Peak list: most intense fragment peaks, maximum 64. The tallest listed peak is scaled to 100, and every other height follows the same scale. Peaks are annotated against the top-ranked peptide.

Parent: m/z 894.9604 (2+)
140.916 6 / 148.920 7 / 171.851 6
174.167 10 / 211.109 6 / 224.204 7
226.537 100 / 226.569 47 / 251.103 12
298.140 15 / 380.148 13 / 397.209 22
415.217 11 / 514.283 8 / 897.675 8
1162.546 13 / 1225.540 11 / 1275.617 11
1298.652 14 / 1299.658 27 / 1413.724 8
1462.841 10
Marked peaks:
211.11: b2-H2O
298.14: b3-H2O
397.21: b4-H2O
415.22: b4
514.28: b5
1162.55: y11
1275.62: y12
Ranked matches:
1. [+42.0106]-SVSVVLGTQWGDEGKGK (confidence 60%)
Observed mass: 1787.906 Da

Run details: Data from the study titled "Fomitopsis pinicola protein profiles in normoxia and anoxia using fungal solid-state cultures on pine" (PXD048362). Sample organism: Fomitopsis pinicola. Enzyme: trypsin. Acquisition instrument: Orbitrap Exploris 480.